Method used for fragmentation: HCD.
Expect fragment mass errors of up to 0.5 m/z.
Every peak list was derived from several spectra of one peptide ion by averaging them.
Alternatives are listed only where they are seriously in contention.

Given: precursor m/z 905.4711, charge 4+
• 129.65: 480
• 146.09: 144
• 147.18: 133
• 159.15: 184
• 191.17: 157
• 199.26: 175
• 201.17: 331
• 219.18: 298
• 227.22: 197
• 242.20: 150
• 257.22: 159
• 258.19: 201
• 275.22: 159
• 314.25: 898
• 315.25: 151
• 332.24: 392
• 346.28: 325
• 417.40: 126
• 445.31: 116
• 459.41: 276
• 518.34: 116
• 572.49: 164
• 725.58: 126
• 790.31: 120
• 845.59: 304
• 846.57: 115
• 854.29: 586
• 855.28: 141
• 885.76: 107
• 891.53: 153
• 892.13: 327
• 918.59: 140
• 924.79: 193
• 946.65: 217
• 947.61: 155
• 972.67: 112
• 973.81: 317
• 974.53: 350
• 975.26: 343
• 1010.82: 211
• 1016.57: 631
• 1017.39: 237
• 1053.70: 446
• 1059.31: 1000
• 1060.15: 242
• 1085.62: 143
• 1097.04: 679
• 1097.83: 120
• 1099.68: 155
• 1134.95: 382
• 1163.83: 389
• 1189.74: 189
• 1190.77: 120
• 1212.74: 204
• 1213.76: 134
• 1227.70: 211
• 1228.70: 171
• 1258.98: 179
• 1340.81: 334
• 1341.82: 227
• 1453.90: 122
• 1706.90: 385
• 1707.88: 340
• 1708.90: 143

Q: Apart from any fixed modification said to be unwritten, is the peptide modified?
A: Nope.

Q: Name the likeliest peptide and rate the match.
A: MSLLQQFVRPENLDIKPEYQNETSWLLAQK [confident]

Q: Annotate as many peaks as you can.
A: 147.18: y1; 159.15: imm. W; 191.17: a2; 201.17: b2-H2O; 219.18: b2; 257.22: y2-H2O; 258.19: y2-NH3; 275.22: y2; 314.25: b3-H2O; 332.24: b3; 346.28: y3; 445.31: b4; 459.41: y4; 572.49: y5; 845.59: y7; 846.57: y7 M+1; 854.29: y14++; 892.13: b22+++; 924.79: y23+++; 946.65: y8; 973.81: y24+++; 974.53: y16++; 1016.57: y25+++ or b25+++; 1059.31: y26+++; 1085.62: b9-H2O; 1097.04: y27+++; 1189.74: y10; 1190.77: y10 M+1; 1258.98: y21++; 1706.90: y14; 1707.88: y14 M+1